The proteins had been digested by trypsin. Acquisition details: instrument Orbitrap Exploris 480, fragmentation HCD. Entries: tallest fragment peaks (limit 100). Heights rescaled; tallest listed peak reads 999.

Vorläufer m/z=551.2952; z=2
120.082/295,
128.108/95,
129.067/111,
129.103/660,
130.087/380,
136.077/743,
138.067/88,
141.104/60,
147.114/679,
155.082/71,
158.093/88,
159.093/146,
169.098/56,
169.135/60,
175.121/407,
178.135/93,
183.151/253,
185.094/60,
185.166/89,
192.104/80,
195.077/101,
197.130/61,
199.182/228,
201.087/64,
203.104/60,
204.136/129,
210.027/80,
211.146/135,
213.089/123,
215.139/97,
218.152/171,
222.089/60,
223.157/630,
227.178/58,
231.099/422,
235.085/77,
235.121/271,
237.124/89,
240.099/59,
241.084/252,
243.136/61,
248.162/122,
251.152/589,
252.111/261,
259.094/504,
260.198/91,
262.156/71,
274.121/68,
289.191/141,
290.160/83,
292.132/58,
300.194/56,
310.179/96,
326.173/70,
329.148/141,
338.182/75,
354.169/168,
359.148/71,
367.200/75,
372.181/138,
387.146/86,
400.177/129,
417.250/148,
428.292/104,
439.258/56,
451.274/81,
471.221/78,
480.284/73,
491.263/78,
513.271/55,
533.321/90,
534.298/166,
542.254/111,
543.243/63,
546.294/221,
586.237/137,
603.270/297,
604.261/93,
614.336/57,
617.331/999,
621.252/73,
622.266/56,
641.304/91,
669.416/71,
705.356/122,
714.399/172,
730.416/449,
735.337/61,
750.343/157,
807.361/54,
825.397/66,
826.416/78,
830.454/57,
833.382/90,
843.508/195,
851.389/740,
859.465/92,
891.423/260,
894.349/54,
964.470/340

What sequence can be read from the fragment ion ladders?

The uncharged mass of the precursor at m/z 551.2952 (2+) is 1100.576 Da.

y series (read from the C-terminus; start 19.018, water plus a proton):
y1 147.114: +128.096 = K
y2 218.152: +71.038 = A
y3 289.191: +71.039 = A
y4 417.250: +128.059 = Q
y5 546.294: +129.044 = E
y6 617.331: +71.037 = A
y7 730.416: +113.085 = L/I
y8 843.508: +113.092 = L/I
Whole peptide (MH+) minus the last y ion: 258.08 = a mass that would fit E + E

Stepping through the b ions from the N-terminus, beginning from a proton (1.007):
b2 259.094: +258.087 = a mass that would fit E + E
b3 372.181: +113.087 = L/I

These steps get as far as <258.087>LLAEQAAK, leaving the gaps open. L is written for L/I.

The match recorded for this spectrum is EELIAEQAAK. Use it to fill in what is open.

Gap 258.087 -> EE (258.085)
Its calculated mass is 1100.571 Da, and the precursor gives 1100.576.

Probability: 99%
Peak assignments:
mz,ion
617.331,y6
147.114,y1
129.103,y1-H2O
259.094,b2
730.416,y7
231.099,a2
130.087,y1-NH3
241.084,b2-H2O
546.294,y5
843.508,y8
218.152,y2
354.169,b3-H2O
417.250,y4
289.191,y3
329.148,int(AEQ)
372.181,b3